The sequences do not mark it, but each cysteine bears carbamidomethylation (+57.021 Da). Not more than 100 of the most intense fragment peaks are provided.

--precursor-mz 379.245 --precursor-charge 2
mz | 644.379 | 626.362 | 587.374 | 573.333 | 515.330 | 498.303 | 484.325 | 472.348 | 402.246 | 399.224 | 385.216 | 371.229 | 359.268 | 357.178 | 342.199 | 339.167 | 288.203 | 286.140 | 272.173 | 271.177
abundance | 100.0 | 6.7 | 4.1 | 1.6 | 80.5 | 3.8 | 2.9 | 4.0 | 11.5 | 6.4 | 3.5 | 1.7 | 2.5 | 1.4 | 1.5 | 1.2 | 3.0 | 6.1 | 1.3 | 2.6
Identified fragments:
ion	m/z
y3 +LVK	359.268
y4 +I	472.348
y5 +D	587.374
b3 +IGD	286.140
b4 +I	399.224
a4	371.229
Best candidate: IGDILVK, fairly high, 90%
Modifications: none | Calculated mass: 756.4745 Da | Matched intensity: 10% | Bond coverage: 3 of 6 | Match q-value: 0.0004 | Protein match: General secretory system II protein E, N-terminal domain protein (MXAN_1090, Q1DDC3) | Protein's organism: Myxococcus xanthus

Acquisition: Source species: Myxococcus xanthus DK 1622. The sample: strain: DK1622 background; material: cells. The proteins underwent trypsin digestion. Fragment spectra were generated by HCD and measured on Orbitrap Exploris 480.